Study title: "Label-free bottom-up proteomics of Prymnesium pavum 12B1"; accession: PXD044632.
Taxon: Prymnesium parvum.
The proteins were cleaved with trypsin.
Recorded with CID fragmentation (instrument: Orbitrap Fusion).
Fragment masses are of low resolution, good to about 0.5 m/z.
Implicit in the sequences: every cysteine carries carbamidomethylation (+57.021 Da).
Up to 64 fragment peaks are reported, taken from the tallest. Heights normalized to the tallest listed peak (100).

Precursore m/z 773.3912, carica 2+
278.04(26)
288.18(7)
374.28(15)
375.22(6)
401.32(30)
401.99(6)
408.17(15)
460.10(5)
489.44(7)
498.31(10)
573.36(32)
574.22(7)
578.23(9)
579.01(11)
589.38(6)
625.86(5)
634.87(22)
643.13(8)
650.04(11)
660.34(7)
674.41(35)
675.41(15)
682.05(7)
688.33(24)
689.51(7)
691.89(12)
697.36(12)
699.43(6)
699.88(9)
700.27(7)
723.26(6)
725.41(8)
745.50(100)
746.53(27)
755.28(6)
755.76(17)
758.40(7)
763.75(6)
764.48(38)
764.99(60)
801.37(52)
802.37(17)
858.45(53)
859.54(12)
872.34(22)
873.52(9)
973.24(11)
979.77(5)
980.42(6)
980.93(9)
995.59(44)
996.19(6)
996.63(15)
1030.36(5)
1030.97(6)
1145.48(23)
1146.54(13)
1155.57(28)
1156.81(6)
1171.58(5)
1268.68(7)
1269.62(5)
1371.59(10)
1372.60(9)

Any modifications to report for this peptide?
No, none.

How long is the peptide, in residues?
A total of 13 residues.

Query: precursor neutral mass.
Applying (m/z − 1.00728) × 2 yields 1544.768 Da.

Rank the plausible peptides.
YNLCHLATGDLLR
Assignment confidence: 0.99
Other possibilities: none

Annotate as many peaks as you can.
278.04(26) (b_2)
288.18(7) (y_2)
374.28(15) (b_3-NH3)
375.22(6) (?)
401.32(30) (y_3)
401.99(6) (?)
408.17(15) (?)
460.10(5) (?)
489.44(7) (?)
498.31(10) (y_4-H2O or y_9²⁺)
573.36(32) (y_5)
574.22(7) (y_5 13C)
578.23(9) (y_10²⁺)
579.01(11) (?)
589.38(6) (?)
625.86(5) (y_11-H2O²⁺)
634.87(22) (y_11²⁺)
643.13(8) (?)
650.04(11) (?)
660.34(7) (a_5)
674.41(35) (y_6)
675.41(15) (y_6 13C)
682.05(7) (?)
688.33(24) (b_5)
689.51(7) (b_5 13C)
691.89(12) (y_12²⁺)
697.36(12) (?)
699.43(6) (?)
699.88(9) (?)
700.27(7) (?)
723.26(6) (?)
725.41(8) (?)
745.50(100) (y_7)
746.53(27) (y_7 13C)
755.28(6) (?)
755.76(17) (?)
758.40(7) (?)
763.75(6) (?)
764.48(38) (p-H2O²⁺)
764.99(60) (?)
801.37(52) (b_6)
802.37(17) (b_6 13C)
858.45(53) (y_8)
859.54(12) (y_8 13C)
872.34(22) (b_7)
873.52(9) (b_7 13C)
973.24(11) (?)
979.77(5) (?)
980.42(6) (?)
980.93(9) (?)
995.59(44) (y_9)
996.19(6) (?)
996.63(15) (?)
1030.36(5) (b_9)
1030.97(6) (?)
1145.48(23) (b_10)
1146.54(13) (b_10 13C)
1155.57(28) (y_10)
1156.81(6) (?)
1171.58(5) (?)
1268.68(7) (y_11)
1269.62(5) (y_11 13C)
1371.59(10) (b_12)
1372.60(9) (b_12 13C)

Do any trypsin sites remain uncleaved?
No.

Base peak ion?
The ion observed at m/z 745.50 is y_7. It represents the last 7 residues (ATGDLLR), charge 1+.

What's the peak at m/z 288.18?
Peak m/z 288.18 -> y_2: the last 2 residues (LR), charge 1+.